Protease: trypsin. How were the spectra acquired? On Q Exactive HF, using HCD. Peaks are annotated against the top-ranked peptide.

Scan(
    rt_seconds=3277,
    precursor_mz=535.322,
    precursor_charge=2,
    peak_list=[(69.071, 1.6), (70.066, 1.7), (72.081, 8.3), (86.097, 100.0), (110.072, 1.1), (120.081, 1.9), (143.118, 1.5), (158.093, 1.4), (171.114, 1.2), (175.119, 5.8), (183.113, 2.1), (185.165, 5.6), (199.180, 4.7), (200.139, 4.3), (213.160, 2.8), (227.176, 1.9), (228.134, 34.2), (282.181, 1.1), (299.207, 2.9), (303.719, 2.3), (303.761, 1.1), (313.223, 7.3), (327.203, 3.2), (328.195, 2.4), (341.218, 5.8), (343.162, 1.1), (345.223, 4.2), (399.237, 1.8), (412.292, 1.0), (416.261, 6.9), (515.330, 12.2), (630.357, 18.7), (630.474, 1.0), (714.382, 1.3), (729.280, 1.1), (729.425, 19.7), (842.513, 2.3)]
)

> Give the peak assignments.
y1 at 175.119 | y3 at 345.223 | y4 at 416.261 | y5 at 515.330 | y6 at 630.357 | y7 at 729.425 | y8 at 842.513 | b3 at 228.134 | b4 at 341.218 | y1-NH3 at 158.093 | y3-NH3 at 328.195 | y4-NH3 at 399.237 | a3 at 200.139 | a4 at 313.223 | int GL-CO at 143.118 | int GL at 171.114 | int IV-CO at 185.165 | int LI-CO at 199.180 | int IV at 213.160 | int LI at 227.176 | int DVAG at 343.162 | immonium V at 72.081 | immonium L/I at 86.097

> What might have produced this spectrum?
GGLIVDVAGIR (confident, 99%)

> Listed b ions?
b3 and b4.

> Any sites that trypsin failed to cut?
No.

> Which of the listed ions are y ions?
y1, y3, y4, y5, y6, y7 and y8.

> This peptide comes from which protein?
Ribosomal protein S1 (RpsA) (R53137_KAKDMLNK_00085, A0ABN9YIH6), residues 123 to 133; it is shared, with other genes numbering 1.